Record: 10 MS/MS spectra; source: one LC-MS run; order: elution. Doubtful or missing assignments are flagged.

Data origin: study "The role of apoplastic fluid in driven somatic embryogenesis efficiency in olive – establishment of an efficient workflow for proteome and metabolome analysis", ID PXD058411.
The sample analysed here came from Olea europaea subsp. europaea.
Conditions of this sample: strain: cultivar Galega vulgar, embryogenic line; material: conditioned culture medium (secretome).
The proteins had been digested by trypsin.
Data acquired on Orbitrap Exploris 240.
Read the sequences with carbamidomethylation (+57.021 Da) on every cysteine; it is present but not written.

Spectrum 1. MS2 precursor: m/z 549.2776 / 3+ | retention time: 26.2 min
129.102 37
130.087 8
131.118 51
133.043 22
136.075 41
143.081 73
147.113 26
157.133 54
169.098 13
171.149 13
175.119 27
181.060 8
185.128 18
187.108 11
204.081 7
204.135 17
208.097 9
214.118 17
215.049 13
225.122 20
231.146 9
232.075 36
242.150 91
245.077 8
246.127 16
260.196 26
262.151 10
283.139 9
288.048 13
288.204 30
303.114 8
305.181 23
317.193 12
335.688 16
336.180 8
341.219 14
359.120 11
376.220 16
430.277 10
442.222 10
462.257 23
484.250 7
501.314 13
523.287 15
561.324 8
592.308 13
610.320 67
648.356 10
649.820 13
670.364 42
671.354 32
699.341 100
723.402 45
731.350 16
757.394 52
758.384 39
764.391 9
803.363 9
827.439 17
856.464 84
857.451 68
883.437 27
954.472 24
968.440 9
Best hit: ALYDENLKPGPGSER
Posterior probability: 90%
Interpreted peaks: 699.341 is y7; 157.133 is a2; 136.075 is imm. Y; 175.119 is y1; 185.128 is b2; 827.439 is y8; 731.350 is y13++; 592.308 is y11++; 649.820 is y12++; 359.120 is int DEN

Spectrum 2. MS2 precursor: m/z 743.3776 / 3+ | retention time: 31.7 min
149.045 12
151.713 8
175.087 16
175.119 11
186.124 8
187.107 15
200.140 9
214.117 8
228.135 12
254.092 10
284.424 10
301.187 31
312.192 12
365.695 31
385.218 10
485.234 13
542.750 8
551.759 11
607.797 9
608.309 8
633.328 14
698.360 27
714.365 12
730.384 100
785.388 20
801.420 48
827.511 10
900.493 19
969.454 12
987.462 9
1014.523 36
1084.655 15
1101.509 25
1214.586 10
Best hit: RLDQGQSW(ox)NINVAPGTTQAR
Posterior probability: 90%
Interpreted peaks: 730.384 is y7; 801.420 is y8; 1014.523 is y10; 365.695 is y7++; 698.360 is b6; 1101.509 is b9; 785.388 is b7; 900.493 is y9; 633.328 is y6; 485.234 is b8-H2O++; 714.365 is b12++; 969.454 is b8-H2O; 228.135 is int NI; 175.119 is y1; 1214.586 is b10; 385.218 is b3; 987.462 is b8; 607.797 is b10++; 200.140 is int NI-CO; 186.124 is int NV-CO; 542.750 is b9-NH3++; 214.117 is int NV

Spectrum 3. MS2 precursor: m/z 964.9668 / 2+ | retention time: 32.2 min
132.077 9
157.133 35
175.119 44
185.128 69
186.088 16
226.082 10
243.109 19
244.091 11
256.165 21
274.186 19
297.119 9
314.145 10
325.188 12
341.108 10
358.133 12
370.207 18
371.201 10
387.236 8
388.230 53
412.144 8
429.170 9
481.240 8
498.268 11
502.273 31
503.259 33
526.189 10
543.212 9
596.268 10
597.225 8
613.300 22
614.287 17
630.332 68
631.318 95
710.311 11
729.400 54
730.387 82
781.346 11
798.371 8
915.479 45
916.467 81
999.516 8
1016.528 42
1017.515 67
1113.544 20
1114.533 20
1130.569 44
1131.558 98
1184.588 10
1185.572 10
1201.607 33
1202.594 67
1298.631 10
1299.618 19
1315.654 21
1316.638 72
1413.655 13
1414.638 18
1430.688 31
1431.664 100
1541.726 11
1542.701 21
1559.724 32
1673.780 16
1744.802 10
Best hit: LAANQDNANTWVQN(deam)NVR
Posterior probability: 85%
Alternative assignments: LAANQDNANTWVQNN(deam)VR - 10%
The site of the modification is ambiguous.
Interpreted peaks, taking the likeliest candidate: 1431.664 is y12; 1131.558 is y9; 631.318 is y5; 730.387 is y6; 916.467 is y7; 1316.638 is y11; 185.128 is b2; 1202.594 is y10; 1017.515 is y8; 388.230 is y3; 175.119 is y1; 157.133 is a2; 503.259 is y4; 1559.724 is y13; 613.300 is b6; 256.165 is b3; 1542.701 is y13-NH3; 1113.544 is y9-H2O; 1114.533 is y9-NH3; 243.109 is int NQ; 274.186 is y2; 1299.618 is y11-NH3; 1414.638 is y12-NH3; 370.207 is b4; 614.287 is y5-NH3; 186.088 is int AN; 1673.780 is y14; 1413.655 is y12-H2O; 498.268 is b5; 710.311 is b7-NH3; 781.346 is b8-NH3; 1185.572 is y10-NH3; 314.145 is int ANQ; 1744.802 is y15; 371.201 is y3-NH3; 1184.588 is y10-H2O; 596.268 is b6-NH3; 798.371 is b8; 481.240 is b5-NH3

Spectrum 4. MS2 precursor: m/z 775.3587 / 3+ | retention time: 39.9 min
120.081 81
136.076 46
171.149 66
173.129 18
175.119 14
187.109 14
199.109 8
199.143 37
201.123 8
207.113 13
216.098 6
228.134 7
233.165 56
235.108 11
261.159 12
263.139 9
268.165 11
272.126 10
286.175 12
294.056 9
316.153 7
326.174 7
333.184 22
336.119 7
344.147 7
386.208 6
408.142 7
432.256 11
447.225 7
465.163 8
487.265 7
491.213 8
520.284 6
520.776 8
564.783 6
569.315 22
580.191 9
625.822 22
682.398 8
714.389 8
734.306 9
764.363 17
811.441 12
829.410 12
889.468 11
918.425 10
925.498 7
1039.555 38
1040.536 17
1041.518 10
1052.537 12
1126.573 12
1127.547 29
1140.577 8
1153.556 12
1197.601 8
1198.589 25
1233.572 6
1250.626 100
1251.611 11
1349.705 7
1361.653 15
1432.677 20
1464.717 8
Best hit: FIDDMDGVAYASNNEIHVSAR
Posterior probability: 99%
Interpreted peaks: 120.081 is imm. F; 233.165 is a2; 136.076 is imm. Y; 569.315 is y5; 175.119 is y1; 811.441 is y7; 261.159 is b2; 432.256 is y4; 272.126 is int DGV; 1197.601 is y11; 491.213 is b4; 682.398 is y6; 344.147 is int IDD; 228.134 is int GVA

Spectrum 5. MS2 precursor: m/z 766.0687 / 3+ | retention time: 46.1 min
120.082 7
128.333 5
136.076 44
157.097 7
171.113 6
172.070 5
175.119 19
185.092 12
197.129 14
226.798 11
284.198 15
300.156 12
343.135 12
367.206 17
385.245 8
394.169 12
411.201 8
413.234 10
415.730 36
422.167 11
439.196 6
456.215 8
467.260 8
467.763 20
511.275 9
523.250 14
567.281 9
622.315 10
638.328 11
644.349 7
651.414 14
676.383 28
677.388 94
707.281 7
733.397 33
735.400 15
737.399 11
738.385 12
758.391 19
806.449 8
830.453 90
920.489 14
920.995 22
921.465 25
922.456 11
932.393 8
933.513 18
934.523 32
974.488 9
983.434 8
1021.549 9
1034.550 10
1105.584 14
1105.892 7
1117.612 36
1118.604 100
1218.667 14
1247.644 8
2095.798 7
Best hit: NGNGLPPQAEVIALYNQNNIR isolated at M+1
Posterior probability: 99%
Interpreted peaks: 136.076 is imm. Y; 921.465 is y7; 920.995 is y16++ isotope; 758.391 is y6; 175.119 is y1; 920.489 is y16++; 1218.667 is y10; 1105.584 is y9; 343.135 is b4; 1034.550 is y8; 456.215 is b5; 644.349 is y5; 439.196 is b5-NH3; 172.070 is b2

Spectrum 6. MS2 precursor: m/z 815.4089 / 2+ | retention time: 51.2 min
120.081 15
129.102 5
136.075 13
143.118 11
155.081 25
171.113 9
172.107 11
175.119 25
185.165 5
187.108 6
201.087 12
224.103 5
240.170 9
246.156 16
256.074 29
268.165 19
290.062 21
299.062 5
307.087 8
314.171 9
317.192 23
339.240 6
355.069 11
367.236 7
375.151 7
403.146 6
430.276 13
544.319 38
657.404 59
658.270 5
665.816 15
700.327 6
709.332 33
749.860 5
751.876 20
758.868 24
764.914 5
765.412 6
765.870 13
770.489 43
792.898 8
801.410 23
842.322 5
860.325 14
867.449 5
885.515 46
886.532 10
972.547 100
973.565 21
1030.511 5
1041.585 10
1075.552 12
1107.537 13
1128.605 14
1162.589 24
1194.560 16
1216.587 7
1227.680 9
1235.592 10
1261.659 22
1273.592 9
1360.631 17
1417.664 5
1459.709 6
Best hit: AEIVWYYEDVITK isolated at M+1
Posterior probability: 65%
Interpreted peaks: 136.075 is imm. Y; 201.087 is b2; 314.171 is b3; 1216.587 is y9; 129.102 is y1-H2O; 1030.511 is y8; 867.449 is y7

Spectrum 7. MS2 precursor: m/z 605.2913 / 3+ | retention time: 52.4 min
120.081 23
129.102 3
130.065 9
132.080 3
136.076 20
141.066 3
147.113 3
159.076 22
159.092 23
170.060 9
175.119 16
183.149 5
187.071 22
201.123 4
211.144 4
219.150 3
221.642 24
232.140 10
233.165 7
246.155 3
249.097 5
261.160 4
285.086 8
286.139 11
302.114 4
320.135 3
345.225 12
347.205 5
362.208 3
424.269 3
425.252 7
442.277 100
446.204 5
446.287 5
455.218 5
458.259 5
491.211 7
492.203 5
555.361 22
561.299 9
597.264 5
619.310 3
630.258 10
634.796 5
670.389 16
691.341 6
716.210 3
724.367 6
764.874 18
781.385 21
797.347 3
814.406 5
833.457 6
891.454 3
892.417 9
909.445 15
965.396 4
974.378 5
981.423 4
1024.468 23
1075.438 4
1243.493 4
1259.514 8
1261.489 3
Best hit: DAVFLSGGPDYDIPLGR with a sodium ion in place of a proton (+21.982 Da) (unlocalised)
Posterior probability: 90%
Interpreted peaks: 442.277 is y4; 221.642 is y4++; 120.081 is imm. F; 159.076 is a2; 187.071 is b2; 555.361 is y5; 136.076 is imm. Y; 764.874 is y14++; 175.119 is y1; 670.389 is y6; 345.225 is y3; 286.139 is b3; 232.140 is y2; 1259.514 is b12; 233.165 is int FL-CO; 425.252 is y4-NH3; 691.341 is y13++; 833.457 is y7; 814.406 is y15++; 183.149 is int IP-CO; 634.796 is y12++; 261.160 is int FL; 211.144 is int IP; 201.123 is int LS; 981.423 is b10; 424.269 is y4-H2O

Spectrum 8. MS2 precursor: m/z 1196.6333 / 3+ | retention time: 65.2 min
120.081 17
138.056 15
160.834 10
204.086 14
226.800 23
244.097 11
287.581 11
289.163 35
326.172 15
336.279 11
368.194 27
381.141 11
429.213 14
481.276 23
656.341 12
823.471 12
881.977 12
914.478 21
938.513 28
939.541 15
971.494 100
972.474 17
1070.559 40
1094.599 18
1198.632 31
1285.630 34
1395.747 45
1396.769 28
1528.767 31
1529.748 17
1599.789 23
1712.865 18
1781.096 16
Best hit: SITPEVLKPDMIAPGVNILAGWSGAVGPTGLAADNR
Posterior probability: 90%
Interpreted peaks: 971.494 is y10; 1395.747 is b13; 1070.559 is y11; 289.163 is y2; 1285.630 is y14; 1528.767 is y16; 1198.632 is y13; 938.513 is b18++; 368.194 is int PGVN; 1599.789 is y17; 481.276 is int PGVNI; 914.478 is y9; 1712.865 is y18; 326.172 is int PEV; 881.977 is b17++

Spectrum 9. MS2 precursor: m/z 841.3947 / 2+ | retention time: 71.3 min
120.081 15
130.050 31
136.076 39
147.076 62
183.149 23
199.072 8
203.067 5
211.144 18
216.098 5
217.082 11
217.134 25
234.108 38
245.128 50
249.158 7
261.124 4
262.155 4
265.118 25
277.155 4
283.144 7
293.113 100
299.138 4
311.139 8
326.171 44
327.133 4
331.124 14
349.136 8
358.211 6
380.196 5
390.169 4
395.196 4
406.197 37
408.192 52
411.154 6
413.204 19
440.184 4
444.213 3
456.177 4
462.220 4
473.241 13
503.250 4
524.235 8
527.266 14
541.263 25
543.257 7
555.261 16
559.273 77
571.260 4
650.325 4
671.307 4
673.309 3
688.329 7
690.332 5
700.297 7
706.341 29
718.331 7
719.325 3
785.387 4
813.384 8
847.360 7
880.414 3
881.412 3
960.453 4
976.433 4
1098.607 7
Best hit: YELYPFYFPLDSQ
Posterior probability: 98%
Interpreted peaks: 293.113 is b2; 559.273 is y5; 147.076 is y1; 408.192 is int YPF; 245.128 is int PF; 326.171 is int PLD; 136.076 is imm. Y; 234.108 is y2; 406.197 is b3; 130.050 is y1-NH3; 706.341 is y6; 541.263 is y5-H2O; 217.134 is int PF-CO; 265.118 is a2; 183.149 is int PL-CO; 413.204 is int PLDS; 211.144 is int PL; 555.261 is int PFYF; 120.081 is imm. F; 331.124 is y3-H2O; 473.241 is int FPLD; 217.082 is y2-NH3; 311.139 is int FY; 813.384 is b6; 349.136 is y3; 249.158 is int LY-CO; 688.329 is y6-H2O; 283.144 is int FY-CO; 358.211 is int FPL; 216.098 is y2-H2O; 203.067 is int DS; 261.124 is int YP; 462.220 is y4; 785.387 is a6; 503.250 is int ELYP; 277.155 is int LY; 444.213 is y4-H2O

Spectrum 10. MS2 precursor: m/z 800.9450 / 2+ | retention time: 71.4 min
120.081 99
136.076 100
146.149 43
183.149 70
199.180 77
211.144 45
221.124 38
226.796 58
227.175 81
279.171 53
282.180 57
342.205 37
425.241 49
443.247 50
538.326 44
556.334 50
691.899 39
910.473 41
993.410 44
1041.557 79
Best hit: IIDTIIDEQPLAIF
Posterior probability: 90%
Interpreted peaks: 120.081 is imm. F; 227.175 is b2; 1041.557 is b9; 199.180 is a2; 183.149 is int PL-CO; 282.180 is int PLA; 279.171 is y2; 443.247 is b4; 556.334 is b5; 425.241 is b4-H2O; 211.144 is int PL; 538.326 is b5-H2O; 342.205 is b3